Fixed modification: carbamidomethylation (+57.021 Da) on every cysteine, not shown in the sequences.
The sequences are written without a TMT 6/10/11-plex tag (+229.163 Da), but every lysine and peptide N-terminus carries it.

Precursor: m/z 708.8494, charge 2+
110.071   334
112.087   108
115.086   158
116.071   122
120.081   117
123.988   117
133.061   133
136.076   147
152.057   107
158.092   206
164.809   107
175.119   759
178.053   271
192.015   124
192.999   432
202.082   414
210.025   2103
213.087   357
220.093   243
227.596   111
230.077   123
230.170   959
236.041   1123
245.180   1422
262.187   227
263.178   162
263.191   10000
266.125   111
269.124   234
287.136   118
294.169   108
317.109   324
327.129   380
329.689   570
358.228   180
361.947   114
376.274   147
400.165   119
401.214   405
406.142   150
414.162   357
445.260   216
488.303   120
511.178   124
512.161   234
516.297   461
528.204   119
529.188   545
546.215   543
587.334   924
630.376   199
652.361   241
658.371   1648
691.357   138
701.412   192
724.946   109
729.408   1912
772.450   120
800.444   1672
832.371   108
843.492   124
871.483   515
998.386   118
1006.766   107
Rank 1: GASAAAAAAPDNSN (confidence 0.99)
Molecular formula: C54[13C]4H94N17[15N]O23; Precursor error: -0.1 ppm; Explained intensity: 36%; From protein: Selenide, water dikinase 2 (Sephs2, P97364); Location: 432-445; Specificity: one end was not made by the enzyme; Order not shown by the fragments: G1-A2, P10-N12
Marked peaks:
110.071   334 "n/a"
112.087   108 "n/a"
115.086   158 "n/a"
116.071   122 "n/a"
120.081   117 "n/a"
123.988   117 "n/a"
133.061   133 "y1"
136.076   147 "n/a"
152.057   107 "n/a"
158.092   206 "n/a"
164.809   107 "n/a"
175.119   759 "n/a"
178.053   271 "n/a"
192.015   124 "n/a"
192.999   432 "n/a"
202.082   414 "y2-H2O"
210.025   2103 "n/a"
213.087   357 "n/a"
220.093   243 "y2"
227.596   111 "n/a"
230.077   123 "n/a"
230.170   959 "cleaved tag"
236.041   1123 "n/a"
245.180   1422 "n/a"
262.187   227 "n/a"
263.178   162 "n/a"
263.191   10000 "n/a"
266.125   111 "n/a"
269.124   234 "n/a"
287.136   118 "n/a"
294.169   108 "n/a"
317.109   324 "y3-NH3"
327.129   380 "int. PDN"
329.689   570 "n/a"
358.228   180 "b2"
361.947   114 "n/a"
376.274   147 "n/a"
400.165   119 "n/a"
401.214   405 "n/a"
406.142   150 "n/a"
414.162   357 "int. PDNS"
445.260   216 "b3"
488.303   120 "a4"
511.178   124 "n/a"
512.161   234 "n/a"
516.297   461 "b4"
528.204   119 "y5-H2O"
529.188   545 "y5-NH3"
546.215   543 "y5"
587.334   924 "b5"
630.376   199 "a6"
652.361   241 "n/a"
658.371   1648 "b6"
691.357   138 "n/a"
701.412   192 "a7"
724.946   109 "n/a"
729.408   1912 "b7"
772.450   120 "a8"
800.444   1672 "b8"
832.371   108 "n/a"
843.492   124 "a9"
871.483   515 "b9"
998.386   118 "n/a"
1006.766   107 "n/a"

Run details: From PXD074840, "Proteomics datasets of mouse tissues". Sample origin: Mus musculus. Sample conditions: strain: C57BL/6N; sex: male and female mixed in TMT set. The protease used was trypsin. Instrument: Orbitrap Exploris 240; fragmentation: HCD.